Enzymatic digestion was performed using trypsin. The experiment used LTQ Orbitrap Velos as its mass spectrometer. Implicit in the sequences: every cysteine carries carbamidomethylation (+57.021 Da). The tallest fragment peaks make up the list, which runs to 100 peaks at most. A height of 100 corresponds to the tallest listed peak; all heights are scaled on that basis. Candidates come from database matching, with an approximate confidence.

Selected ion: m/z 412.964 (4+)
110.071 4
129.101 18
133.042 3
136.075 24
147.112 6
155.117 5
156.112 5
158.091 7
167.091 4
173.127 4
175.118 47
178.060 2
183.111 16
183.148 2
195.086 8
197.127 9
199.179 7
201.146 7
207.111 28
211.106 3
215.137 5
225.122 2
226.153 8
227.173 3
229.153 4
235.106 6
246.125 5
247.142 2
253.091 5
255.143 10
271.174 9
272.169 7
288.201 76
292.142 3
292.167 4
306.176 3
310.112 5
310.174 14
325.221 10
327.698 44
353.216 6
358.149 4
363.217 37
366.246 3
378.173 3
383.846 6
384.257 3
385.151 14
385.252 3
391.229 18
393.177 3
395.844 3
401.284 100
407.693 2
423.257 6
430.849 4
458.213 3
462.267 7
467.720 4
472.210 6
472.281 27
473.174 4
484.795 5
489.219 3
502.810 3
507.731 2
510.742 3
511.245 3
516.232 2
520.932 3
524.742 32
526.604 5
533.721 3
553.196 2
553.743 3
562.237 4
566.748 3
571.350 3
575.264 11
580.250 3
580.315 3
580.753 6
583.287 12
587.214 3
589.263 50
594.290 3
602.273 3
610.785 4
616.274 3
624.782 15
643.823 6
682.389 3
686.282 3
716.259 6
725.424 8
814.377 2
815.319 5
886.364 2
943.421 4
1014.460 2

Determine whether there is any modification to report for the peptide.
No, none to report.

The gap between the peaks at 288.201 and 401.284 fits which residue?
Difference 113.083, in line with leucine or isoleucine (L/I) (residue mass 113.084).

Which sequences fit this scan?
  AYKVYGHDNEALIR (prob. 99%)

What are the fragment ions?
y3+ (401.28); y2+ (288.20); b10++ (589.26); y1+ (175.12); b9++ (524.74); a2+ (207.11); immonium Y (136.08); internal YKV (391.23); b11++ (624.78); y2-NH3+ (271.17); internal GH (195.09); b4+ (462.27); y1-NH3+ (158.09); internal LI-CO (199.18); y3++ (201.15); b10-NH3++ (580.75); b2+ (235.11); y11++ (643.82); internal HD (253.09); y13+++ (526.60); internal GHD (310.11); internal GH-CO (167.09); b8++ (467.72); internal YGH (358.15); internal YGHD (473.17); immonium H (110.07); b11-NH3++ (616.27); y10++ (594.29); b10+++ (393.18); internal LI (227.17); y3-NH3+ (384.26); b9-NH3++ (516.23)

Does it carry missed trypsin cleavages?
1 (after K3).